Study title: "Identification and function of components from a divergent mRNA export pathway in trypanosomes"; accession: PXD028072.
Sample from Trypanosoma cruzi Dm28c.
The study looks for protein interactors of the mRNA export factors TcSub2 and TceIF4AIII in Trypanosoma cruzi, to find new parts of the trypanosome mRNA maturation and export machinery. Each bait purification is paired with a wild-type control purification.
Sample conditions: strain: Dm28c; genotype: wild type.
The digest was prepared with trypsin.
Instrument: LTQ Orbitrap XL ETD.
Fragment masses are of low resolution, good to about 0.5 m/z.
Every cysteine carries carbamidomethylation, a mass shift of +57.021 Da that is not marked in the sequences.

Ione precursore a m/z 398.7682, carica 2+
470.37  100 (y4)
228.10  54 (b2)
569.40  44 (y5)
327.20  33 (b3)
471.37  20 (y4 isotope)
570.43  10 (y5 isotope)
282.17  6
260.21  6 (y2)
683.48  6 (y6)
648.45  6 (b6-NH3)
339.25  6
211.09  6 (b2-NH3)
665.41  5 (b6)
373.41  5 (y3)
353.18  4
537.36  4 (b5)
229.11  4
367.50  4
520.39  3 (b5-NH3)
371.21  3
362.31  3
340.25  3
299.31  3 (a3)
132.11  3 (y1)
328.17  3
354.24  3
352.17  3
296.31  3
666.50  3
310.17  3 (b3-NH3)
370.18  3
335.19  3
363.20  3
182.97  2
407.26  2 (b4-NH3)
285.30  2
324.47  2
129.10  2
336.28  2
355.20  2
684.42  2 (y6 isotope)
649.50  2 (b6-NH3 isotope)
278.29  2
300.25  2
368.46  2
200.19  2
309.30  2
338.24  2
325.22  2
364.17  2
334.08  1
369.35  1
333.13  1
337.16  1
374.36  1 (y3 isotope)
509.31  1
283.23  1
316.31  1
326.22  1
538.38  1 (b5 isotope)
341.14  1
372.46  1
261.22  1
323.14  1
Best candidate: LNVPLKL (99%)
PTMs: none; Chemical formula: C38H69N9O9; Calculated mass: 795.5218 Da; Error: +0.0 ppm; Order not shown by the fragments: none